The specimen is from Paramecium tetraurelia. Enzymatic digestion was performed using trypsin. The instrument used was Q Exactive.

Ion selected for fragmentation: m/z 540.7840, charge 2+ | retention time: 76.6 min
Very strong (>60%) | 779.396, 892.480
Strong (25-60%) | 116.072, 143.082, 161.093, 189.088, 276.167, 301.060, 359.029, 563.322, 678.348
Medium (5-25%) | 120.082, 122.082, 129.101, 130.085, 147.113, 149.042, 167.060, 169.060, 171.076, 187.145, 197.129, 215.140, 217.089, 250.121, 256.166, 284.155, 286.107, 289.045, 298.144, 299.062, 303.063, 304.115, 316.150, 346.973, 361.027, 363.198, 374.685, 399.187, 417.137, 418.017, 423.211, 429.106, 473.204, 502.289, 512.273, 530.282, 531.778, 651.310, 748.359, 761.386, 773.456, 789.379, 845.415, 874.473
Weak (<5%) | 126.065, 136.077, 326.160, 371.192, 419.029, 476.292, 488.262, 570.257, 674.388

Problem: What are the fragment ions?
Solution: 129.101 [y1-H2O]; 130.085 [y1-NH3]; 147.113 [y1]; 161.093 [a2]; 171.076 [b2-H2O]; 189.088 [b2]; 250.121 [y2]; 304.115 [TDS internal]; 316.150 [DSL internal]; 476.292 [y4]; 488.262 [y9-H2O^2]; 531.778 [prec-H2O^2]; 563.322 [y5]; 678.348 [y6]; 761.386 [y7-H2O]; 779.396 [y7]; 874.473 [y8-H2O]; 892.480 [y8]

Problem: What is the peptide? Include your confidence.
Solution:
#1 STLTDSLLCK | secure

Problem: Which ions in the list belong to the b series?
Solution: b2.

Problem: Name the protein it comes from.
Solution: Tr-type G domain-containing protein (GSPATT00036565001, A0CAG8), residues 33 to 42 (not unique: other genes encoding it, 7).

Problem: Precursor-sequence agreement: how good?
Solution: Calculation gives m/z 540.7839, hence an error of +0.2 ppm.

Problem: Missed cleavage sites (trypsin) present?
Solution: No, none.